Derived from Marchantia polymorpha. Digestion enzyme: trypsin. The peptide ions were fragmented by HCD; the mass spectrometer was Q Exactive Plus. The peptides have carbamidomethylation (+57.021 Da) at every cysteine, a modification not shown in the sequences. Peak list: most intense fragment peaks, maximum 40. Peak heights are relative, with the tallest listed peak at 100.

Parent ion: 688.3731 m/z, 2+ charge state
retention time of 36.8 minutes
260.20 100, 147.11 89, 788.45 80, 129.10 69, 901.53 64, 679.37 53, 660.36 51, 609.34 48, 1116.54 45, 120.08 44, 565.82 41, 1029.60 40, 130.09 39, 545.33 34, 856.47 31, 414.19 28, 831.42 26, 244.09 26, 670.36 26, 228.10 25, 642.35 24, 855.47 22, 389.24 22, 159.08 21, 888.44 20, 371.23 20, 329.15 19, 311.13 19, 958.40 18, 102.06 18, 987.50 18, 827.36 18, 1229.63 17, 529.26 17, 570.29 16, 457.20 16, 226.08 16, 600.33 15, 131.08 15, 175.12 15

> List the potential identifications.
GTSTQIKDGVELK
Estimated probability: 0.99

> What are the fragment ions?
immonium E (102.06), y1-H2O (129.10), y1-NH3 (130.09), a2 (131.08), y1 (147.11), b2 (159.08), b3-H2O (228.10), y2 (260.20), b4-H2O (329.15), y3-H2O (371.23), y3 (389.24), b5-H2O (457.20), y5 (545.33), y10++ (565.82), b6-H2O (570.29), y11-H2O++ (600.33), y11++ (609.34), y6-H2O (642.35), y6 (660.36), p-H2O++ (679.37), y7 (788.45), b8 (831.42), b9 (888.44), y8 (901.53), b10 (987.50), y9 (1029.60), b11 (1116.54), b12 (1229.63)

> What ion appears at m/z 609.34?
It is y11++ at m/z 609.34: the last 11 residues (STQIKDGVELK), charge 2+.